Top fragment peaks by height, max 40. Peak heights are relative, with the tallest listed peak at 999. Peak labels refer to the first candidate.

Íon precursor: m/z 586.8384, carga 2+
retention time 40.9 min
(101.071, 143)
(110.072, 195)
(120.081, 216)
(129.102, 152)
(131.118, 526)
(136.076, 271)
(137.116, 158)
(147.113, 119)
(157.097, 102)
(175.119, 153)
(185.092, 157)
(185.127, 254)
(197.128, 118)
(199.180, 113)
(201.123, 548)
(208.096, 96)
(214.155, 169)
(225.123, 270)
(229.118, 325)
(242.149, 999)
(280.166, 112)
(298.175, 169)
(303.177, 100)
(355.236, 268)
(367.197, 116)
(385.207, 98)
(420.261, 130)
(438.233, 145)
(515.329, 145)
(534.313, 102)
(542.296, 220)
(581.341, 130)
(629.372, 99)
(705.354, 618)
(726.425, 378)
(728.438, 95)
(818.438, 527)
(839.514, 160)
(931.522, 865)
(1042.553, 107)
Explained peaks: 101.071 [immonium Q], 129.102 [int. GV-CO], 136.076 [immonium Y], 157.097 [int. GV], 185.127 [y1], 214.155 [a2], 225.123 [b2-NH3], 242.149 [b2], 355.236 [b3], 438.233 [y4-NH3], 542.296 [y5], 705.354 [y6], 818.438 [y7], 931.522 [y8], 1042.553 [y9-NH3]
Shortlist:
1. LQLLYSNGVR[Label:13C(6)15N(4)] (confidence 99%)
Intensity explained: 53% | Cleavages seen: 5 of 9 | Measured neutral mass: 1171.662 Da | Residues the ladder does not order: L1-Q2, S6-V9

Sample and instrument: Organism: Homo sapiens. Sample conditions: strain: HEK293T; material: nuclear extract pull-down; extract: mononucleosome pull-down, in-gel digest; bait: H2AK119ub1 mononucleosome and unmodified H2A mononucleosome mixed. Proteins were subjected to digestion with trypsin. Instrument and fragmentation method: Q Exactive, HCD.